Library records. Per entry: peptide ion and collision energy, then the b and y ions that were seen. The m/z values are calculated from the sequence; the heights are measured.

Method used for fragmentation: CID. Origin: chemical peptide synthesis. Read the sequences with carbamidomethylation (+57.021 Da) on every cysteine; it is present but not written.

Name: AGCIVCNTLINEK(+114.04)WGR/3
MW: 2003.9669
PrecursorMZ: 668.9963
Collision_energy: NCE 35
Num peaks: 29
232.140 3 y2
289.096 16 b3
330.682 3 y4(2+)
395.204 2 y5(2+)
402.181 9 b4
418.220 11 y3
452.225 9 y6(2+)
501.249 9 b5
508.767 8 y7(2+)
565.309 8 y8(2+)
615.833 7 y9(2+)
660.358 23 y4
661.280 5 b6
752.870 60 y11(2+)
775.323 3 b7
789.400 5 y5
794.385 10 b13(2+)
802.404 100 y12(2+)
858.946 71 y13(2+)
876.370 3 b8
887.424 5 b14(2+)
903.443 17 y6
915.935 3 b15(2+)
938.961 8 y14(2+)
967.472 2 y15(2+)
989.454 5 b9
1016.527 7 y7
1102.538 3 b10
1129.611 1 y8

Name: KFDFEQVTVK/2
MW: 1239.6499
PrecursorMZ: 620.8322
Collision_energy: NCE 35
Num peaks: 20
246.181 5 y2
276.171 10 b2
347.229 15 y3
391.198 24 b3
398.187 1 b6(2+)
446.297 8 y4
498.245 8 b8(2+)
538.266 8 b4
547.779 5 b9(2+)
556.785 8 y9(2+)
574.356 18 y5
667.309 13 b5
703.398 20 y6
795.367 8 b6
850.467 52 y7
894.436 16 b7
965.494 66 y8
995.483 11 b8
1094.552 25 b9
1112.562 100 y9

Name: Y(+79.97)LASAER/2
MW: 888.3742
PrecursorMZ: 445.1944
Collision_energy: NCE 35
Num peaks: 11
175.119 6 y1
304.162 15 y2
357.121 50 b2
375.199 19 y3
428.158 40 b3
462.231 60 y4
515.190 13 b4
533.268 100 y5
586.227 7 b5
646.352 2 y6
715.270 5 b6